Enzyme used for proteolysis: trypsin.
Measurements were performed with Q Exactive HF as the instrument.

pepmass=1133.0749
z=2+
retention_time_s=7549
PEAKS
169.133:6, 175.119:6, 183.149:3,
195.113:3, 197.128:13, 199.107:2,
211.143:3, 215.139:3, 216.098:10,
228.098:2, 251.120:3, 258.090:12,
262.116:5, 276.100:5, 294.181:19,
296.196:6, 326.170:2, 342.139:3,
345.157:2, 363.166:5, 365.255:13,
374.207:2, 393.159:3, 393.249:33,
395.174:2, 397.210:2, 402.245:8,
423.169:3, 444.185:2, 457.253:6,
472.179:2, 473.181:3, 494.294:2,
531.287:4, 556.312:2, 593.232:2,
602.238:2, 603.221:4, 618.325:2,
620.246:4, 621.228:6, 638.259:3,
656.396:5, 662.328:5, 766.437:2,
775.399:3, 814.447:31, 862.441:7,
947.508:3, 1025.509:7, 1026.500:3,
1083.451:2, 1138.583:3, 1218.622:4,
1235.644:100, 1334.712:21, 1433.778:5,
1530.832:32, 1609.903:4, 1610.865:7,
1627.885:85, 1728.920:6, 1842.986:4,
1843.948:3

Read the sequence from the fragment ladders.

With a charge of 2+, the precursor at m/z 1133.0749 amounts to 2264.135 Da as a neutral molecule.

From a start of water plus a proton (19.018), the y ions read from the C-terminal end:
y1 175.119: +156.101 = R
y3 402.245: +227.126 = tentatively A + R, or L/I + N, or Q + V, order unknown
y4 531.287: +129.042 = E
y5 662.328: +131.041 = M
y7 862.441: +200.113 = tentatively L/I + S, or T + V, order unknown
y8 1025.509: +163.068 = Y
y9 1138.583: +113.074 = L/I
y10 1235.644: +97.061 = P
y11 1334.712: +99.068 = V
y12 1433.778: +99.066 = V
y13 1530.832: +97.054 = P
y14 1627.885: +97.053 = P
y15 1728.920: +101.035 = T
Going from the last y ion to the whole peptide (MH+): 536.22 = an unread stretch

b series | from N-terminus | start H+ (1.007):
b ion 276.100: +275.093 = tentatively M(+15.99) + Q, order unknown
b ion 423.169: +147.069 = F
b ion 638.259: +215.090 = tentatively N + T, or Q + S, order unknown

From b 423.169, y 1728.920 and the neutral mass: 114.06 = N

What the steps support is {275.093}FNTPPVVPLY{200.113}ME{227.126}R; they leave the rest open. Leu and Ile weigh the same, so both are written L.

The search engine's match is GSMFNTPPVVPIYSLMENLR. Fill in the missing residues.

275.093: GSM, 275.094 by calculation
200.113: SL, 200.116 by calculation
227.126: NL, 227.127 by calculation
The peptide's calculated mass is 2264.133 Da.

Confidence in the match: near certain, 99%
Ion assignments: 1235.644 [y10] | 1627.885 [y14] | 393.249 [internal PPVV] | 1530.832 [y13] | 814.447 [y14++] | 1334.712 [y11] | 294.181 [internal PPV] | 197.128 [internal PV] | 258.090 [b3-H2O] | 216.098 [internal NT] | 402.245 [y3] | 1025.509 [y8] | 1610.865 [y14-NH3] | 862.441 [y7] | 621.228 [b6-NH3] | 169.133 [internal PV-CO] | 175.119 [y1] | 1728.920 [y15] | 296.196 [internal PVV] | 276.100 [b3] | 262.116 [internal FN] | 363.166 [internal FNT] | 1433.778 [y12] | 662.328 [y5] | 620.246 [b6-H2O] | 1842.986 [y16] | 1218.622 [y10-NH3] | 531.287 [y4] | 211.143 [internal PI] | 183.149 [internal PI-CO] | 393.159 [internal MFN] | 195.113 [internal PP] | 638.259 [b6] | 1138.583 [y9] | 423.169 [b4] | 618.325 [y10++] | 395.174 [a4] | 374.207 [internal PIY] | 199.107 [internal TP] | 345.157 [internal FNT-H2O]